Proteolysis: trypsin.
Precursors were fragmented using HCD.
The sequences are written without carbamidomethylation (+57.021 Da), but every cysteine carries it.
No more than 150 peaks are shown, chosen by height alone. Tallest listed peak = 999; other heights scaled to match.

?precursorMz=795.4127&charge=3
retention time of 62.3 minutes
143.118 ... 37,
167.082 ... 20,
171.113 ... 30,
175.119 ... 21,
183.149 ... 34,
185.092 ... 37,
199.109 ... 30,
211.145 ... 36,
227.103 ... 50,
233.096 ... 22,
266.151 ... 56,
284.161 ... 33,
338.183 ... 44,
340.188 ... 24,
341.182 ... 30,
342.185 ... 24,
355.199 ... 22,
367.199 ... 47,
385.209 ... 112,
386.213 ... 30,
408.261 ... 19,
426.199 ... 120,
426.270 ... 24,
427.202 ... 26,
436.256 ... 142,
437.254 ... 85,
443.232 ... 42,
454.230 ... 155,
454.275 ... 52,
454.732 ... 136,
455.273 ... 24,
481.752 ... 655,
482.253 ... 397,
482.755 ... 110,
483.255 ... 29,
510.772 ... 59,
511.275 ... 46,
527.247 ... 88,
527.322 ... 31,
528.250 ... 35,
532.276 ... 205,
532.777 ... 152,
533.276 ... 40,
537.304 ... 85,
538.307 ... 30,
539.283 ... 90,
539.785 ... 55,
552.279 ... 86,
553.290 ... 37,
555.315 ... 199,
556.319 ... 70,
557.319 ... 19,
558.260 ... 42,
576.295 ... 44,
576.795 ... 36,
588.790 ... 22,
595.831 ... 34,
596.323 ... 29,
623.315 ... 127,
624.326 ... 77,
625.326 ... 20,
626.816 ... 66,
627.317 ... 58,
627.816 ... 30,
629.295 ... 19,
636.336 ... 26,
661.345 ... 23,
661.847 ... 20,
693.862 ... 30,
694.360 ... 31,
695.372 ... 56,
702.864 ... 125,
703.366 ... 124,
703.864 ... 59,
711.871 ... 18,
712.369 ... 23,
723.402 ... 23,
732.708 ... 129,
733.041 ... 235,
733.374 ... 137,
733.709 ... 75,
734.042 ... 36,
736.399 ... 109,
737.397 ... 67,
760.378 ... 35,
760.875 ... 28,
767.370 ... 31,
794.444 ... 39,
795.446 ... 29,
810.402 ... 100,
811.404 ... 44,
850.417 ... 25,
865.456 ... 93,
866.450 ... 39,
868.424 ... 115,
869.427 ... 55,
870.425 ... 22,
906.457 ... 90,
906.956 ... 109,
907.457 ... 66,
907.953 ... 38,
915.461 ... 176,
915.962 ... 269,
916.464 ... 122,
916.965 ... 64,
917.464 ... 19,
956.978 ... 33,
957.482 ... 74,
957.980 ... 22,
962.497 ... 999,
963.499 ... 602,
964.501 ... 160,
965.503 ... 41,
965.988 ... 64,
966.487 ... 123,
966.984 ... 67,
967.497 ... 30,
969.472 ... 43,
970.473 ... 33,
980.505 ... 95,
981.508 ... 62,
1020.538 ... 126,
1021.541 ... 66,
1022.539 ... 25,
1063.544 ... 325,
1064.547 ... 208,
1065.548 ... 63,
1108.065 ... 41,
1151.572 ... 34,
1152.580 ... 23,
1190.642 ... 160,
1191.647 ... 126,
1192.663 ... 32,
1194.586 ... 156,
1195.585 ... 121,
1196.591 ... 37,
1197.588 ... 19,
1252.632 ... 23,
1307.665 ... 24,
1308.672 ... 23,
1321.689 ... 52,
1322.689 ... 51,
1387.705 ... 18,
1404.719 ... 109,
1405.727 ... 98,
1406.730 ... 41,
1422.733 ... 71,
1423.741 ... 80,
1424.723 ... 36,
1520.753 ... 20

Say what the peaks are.
175.12 y1; 338.18 y2; 437.25 y3; 552.28 y4; 623.32 y5; 736.40 y6; 962.50 y8; 481.75 y8++; 1063.54 y9; 532.28 y9++; 1194.59 y10; 1307.67 y11; 1404.72 y12; 702.86 y12++; 760.38 y13++; 915.46 y17++; 965.99 y18++; 171.11 b2; 355.20 b4; 555.32 b6; 723.40 b8; 980.51 b11; 1190.64 b13; 1321.69 b14; 1422.73 b15; 588.79 y10-H2O++; 1387.71 y12-NH3; 693.86 y12-H2O++; 906.46 y17-H2O++; 956.98 y18-H2O++; 436.26 b5-H2O; 537.30 b6-H2O; 143.12 a2; 527.32 a6; 167.08 PS-H2O internal; 183.15 LP-CO internal; 185.09 PS internal; 199.11 TP internal; 211.15 LP internal; 227.10 PE internal; 233.10 MT internal; 266.15 PSV-H2O internal; 284.16 PSV internal; 340.19 PEL internal; 341.18 TPAA internal; 342.19 PLM internal; 385.21 PSVT internal; 426.20 PAAAD internal; 443.23 PLMT internal; 386.21 PSVT internal 13C; 427.20 PAAAD internal 13C; 482.25 y8++ 13C; 482.76 y8++ 13C2; 483.26 y8++ 13C3; 532.78 y9++ 13C; 533.28 y9++ 13C2; 538.31 b6-H2O 13C; 556.32 b6 13C; 557.32 b6 13C2; 694.36 y12-H2O++ 13C; 703.37 y12++ 13C; 703.86 y12++ 13C2; 737.40 y6 13C; 760.88 y13++ 13C; 906.96 y17-H2O++ 13C; 907.46 y17-H2O++ 13C2; 907.95 y17-H2O++ 13C3; 915.96 y17++ 13C; 916.46 y17++ 13C2; 916.97 y17++ 13C3; 957.48 y18-H2O++ 13C; 957.98 y18-H2O++ 13C2; 963.50 y8 13C; 964.50 y8 13C2; 965.50 y8 13C3; 966.49 y18++ 13C; 966.98 y18++ 13C2; 981.51 b11 13C; 1064.55 y9 13C; 1065.55 y9 13C2; 1191.65 b13 13C; 1195.59 y10 13C; 1196.59 y10 13C2; 1197.59 y10 13C3; 1308.67 y11 13C; 1322.69 b14 13C; 1405.73 y12 13C; 1406.73 y12 13C2; 1423.74 b15 13C

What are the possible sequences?
GLPSVTPAAADPLMTPELADVYR (prob. 99%)

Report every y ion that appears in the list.
y1, y2, y3, y4, y5, y6, y8, y9, y10, y11, y12, y13, y17 and y18.

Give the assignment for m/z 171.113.
Peak m/z 171.113 -> b2: the first 2 residues (GL), charge 1+.

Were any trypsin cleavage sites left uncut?
No, none.